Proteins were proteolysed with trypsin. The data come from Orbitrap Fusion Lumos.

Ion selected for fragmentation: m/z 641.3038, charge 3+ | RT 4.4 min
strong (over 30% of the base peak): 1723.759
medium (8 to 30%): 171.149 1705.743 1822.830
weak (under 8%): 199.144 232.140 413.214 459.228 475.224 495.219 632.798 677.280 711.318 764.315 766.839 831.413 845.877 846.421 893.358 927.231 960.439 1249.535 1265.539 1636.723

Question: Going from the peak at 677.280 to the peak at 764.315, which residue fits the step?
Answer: The gap is 87.035, which matches serine (S), residue mass 87.032.

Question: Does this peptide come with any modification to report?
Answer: The answer is no.

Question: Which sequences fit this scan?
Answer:
- VVSSQRPFQESSDNEGR (confident, 99%)

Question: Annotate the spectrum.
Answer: y2 = 232.140; y4 = 475.224; y6 = 677.280; y7 = 764.315; y8 = 893.358; y11 = 1265.539; y12++ = 711.318; y14 = 1636.723; y15 = 1723.759; y16 = 1822.830; b2 = 199.144; b15++ = 845.877; y13-NH3++ = 766.839; y15-H2O = 1705.743; a2 = 171.149; int(SSQR) = 459.228